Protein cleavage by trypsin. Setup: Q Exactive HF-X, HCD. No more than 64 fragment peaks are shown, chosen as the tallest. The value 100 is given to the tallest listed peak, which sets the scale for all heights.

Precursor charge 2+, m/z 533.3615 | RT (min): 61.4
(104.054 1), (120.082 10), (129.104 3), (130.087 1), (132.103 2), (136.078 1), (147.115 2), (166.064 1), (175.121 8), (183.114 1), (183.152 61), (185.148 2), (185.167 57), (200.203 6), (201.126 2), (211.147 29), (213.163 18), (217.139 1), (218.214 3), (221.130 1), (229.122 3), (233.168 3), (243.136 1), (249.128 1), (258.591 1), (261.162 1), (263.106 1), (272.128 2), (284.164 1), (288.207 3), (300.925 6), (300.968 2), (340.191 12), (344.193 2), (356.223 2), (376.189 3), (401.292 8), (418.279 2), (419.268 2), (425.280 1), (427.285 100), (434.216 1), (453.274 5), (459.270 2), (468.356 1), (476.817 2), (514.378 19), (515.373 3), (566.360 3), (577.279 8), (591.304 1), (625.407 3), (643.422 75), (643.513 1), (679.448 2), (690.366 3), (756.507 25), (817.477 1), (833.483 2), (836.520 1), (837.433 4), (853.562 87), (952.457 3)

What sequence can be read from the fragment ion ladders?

The neutral mass is 1064.708 Da for the 2+ precursor at m/z 533.3615.

y ions: C-terminus first, starting mass water plus a proton (19.018):
y1 175.121: +156.103 = R
y2 288.207: +113.086 = L/I
y3 401.292: +113.085 = L/I
y4 514.378: +113.086 = L/I
y5 643.422: +129.044 = E
y6 756.507: +113.085 = L/I
y7 853.562: +97.055 = P
Spacing between the final y ion and MH+: 212.15 = possibly L/I + V (order not shown)

The steps fix <gap 212.15>PLELLLR, where a mass stands for residues that they leave open. Mass does not tell L from I, so L stands for either.

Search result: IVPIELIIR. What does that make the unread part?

Gap 212.15 -> IV (212.152)
Peptide mass: 1064.696 Da (calculated).

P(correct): 0.99
Ions assigned:
175.121: y1 +R
288.207: y2 +I
401.292: y3 +I
514.378: y4 +L
643.422: y5 +E
756.507: y6 +I
853.562: y7 +P
427.285: y7^2
476.817: y8^2 +V
213.163: b2 +IV
625.407: y5-H2O
418.279: y7-H2O^2
185.167: a2
183.152: internal PI-CO
211.147: internal PI
243.136: internal IE
340.191: internal PIE
356.223: internal IEL
453.274: internal PIEL
566.360: internal PIELI
679.448: internal PIELII